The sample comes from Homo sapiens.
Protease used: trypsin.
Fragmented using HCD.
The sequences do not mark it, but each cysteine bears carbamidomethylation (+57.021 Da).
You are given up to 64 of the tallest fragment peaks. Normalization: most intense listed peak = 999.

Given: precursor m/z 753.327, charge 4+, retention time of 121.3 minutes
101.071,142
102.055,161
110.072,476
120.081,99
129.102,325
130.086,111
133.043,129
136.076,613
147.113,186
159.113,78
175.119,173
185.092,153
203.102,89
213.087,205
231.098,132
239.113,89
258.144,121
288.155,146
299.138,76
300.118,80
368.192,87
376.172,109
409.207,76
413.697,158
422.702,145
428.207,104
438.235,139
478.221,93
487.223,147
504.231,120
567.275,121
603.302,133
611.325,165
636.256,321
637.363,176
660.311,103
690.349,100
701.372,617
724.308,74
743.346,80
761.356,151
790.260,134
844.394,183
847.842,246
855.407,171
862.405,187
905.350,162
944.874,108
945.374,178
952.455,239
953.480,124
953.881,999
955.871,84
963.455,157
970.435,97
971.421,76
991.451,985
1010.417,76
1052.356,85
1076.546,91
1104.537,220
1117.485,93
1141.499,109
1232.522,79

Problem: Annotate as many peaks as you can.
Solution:
101.071	imm(Q)
102.055	a1
120.081	imm(F)
129.102	y1-H2O
130.086	y1-NH3
133.043	imm(C(cam))
136.076	imm(Y)
147.113	y1
185.092	internal-PD-CO
203.102	internal-TT
213.087	internal-PD
231.098	internal-TE
258.144	y2-NH3
300.118	internal-PDS
422.702	b7-H2O(2+)
428.207	y6(2+)
438.235	y3
487.223	b8-H2O(2+)
567.275	y4
636.256	y15(3+)
660.311	b5
724.308	y11(2+)
743.346	b6-H2O
761.356	b6
844.394	b7-H2O
847.842	y13(2+)
855.407	y6
862.405	b7
905.350	y14(2+)
944.874	y15-H2O(2+)
945.374	y15-NH3(2+)
953.881	y15(2+)
963.455	a8
970.435	y7
991.451	b8
1010.417	y16(2+)
1104.537	b9
1117.485	y8
1232.522	y9

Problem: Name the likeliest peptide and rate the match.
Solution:
* ERLTCTTELPDSCNTDFDCKEYQK, 99%